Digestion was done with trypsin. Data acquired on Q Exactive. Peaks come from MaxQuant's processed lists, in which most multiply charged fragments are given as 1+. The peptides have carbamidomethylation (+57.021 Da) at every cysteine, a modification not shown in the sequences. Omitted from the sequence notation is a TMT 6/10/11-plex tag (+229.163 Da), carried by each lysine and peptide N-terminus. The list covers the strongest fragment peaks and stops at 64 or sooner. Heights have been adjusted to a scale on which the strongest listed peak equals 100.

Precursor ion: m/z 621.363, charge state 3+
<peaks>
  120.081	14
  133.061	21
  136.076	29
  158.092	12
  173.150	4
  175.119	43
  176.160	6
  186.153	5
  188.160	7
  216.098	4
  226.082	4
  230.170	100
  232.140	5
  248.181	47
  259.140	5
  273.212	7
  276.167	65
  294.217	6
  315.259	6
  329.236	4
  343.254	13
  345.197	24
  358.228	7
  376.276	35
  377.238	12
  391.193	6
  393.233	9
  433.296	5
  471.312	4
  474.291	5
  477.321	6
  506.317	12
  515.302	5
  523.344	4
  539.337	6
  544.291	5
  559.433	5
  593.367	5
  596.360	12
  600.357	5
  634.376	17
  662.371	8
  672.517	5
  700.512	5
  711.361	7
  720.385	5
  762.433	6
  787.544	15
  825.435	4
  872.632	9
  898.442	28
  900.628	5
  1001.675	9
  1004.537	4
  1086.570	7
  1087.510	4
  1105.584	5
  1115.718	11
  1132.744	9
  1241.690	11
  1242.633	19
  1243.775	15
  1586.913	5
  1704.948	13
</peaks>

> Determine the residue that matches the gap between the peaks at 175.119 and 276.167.
The two peaks differ by 101.048; this matches threonine (T), residue mass 101.048.

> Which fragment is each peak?
158.092 = y1-NH3, 175.119 = y1, 230.170 = tag ion, 259.140 = y2-NH3, 276.167 = y2, 294.217 = b1^2, 391.193 = y3, 559.433 = a1, 672.517 = a2, 700.512 = b2, 787.544 = b3, 872.632 = a4, 900.628 = b4, 1001.675 = b5, 1115.718 = b6, 1243.775 = b7, 1586.913 = b10

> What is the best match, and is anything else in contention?
KLSLTNQLDDTR (very strong, 99%)

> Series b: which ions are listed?
b1, b2, b3, b4, b5, b6, b7 and b10.

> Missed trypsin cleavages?
missed=1; after K1.

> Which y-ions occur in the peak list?
y1, y2 and y3.